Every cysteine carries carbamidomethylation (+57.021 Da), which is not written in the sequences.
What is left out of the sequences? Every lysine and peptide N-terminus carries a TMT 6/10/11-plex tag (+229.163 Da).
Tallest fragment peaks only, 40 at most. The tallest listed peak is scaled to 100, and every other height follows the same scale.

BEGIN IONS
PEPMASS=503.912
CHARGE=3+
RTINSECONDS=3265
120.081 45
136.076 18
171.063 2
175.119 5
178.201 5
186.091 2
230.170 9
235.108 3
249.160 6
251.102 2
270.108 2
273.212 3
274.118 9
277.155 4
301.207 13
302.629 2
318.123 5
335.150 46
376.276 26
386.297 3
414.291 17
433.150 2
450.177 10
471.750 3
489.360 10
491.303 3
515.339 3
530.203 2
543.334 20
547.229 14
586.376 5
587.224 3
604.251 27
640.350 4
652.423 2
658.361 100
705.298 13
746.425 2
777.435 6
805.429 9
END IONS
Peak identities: 175.119 (y1), 335.150 (y2), 450.177 (y3), 547.229 (y4), 274.118 (y4 2+), 604.251 (y5), 302.629 (y5 2+), 705.298 (y6), 301.207 (b1), 414.291 (b2), 543.334 (b3), 658.361 (b4), 805.429 (b5), 318.123 (y2-NH3), 433.150 (y3-NH3), 530.203 (y4-NH3), 587.224 (y5-NH3), 640.350 (b4-H2O), 273.212 (a1), 386.297 (a2), 515.339 (a3), 777.435 (a5), 270.108 (int. GPD), 120.081 (Imm-F), 230.170 (tag ion)
Top hit: ALEDFTGPDCR
Match confidence: very high, 99%
Chemical formula: C61[13C]4H101N16[15N]O22S
Theoretical neutral mass: 1508.7132 Da
Bond coverage: 10 of 10
Protein match: Transport and Golgi organization protein 1 homolog (Mia3, Q8BI84)
Residues: 52-62
Organism: Mus musculus

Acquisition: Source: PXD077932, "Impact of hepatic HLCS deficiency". Sample species: Mus musculus. Digestion of the proteins employed trypsin. Note that the data were acquired on Orbitrap Fusion Lumos with HCD fragmentation.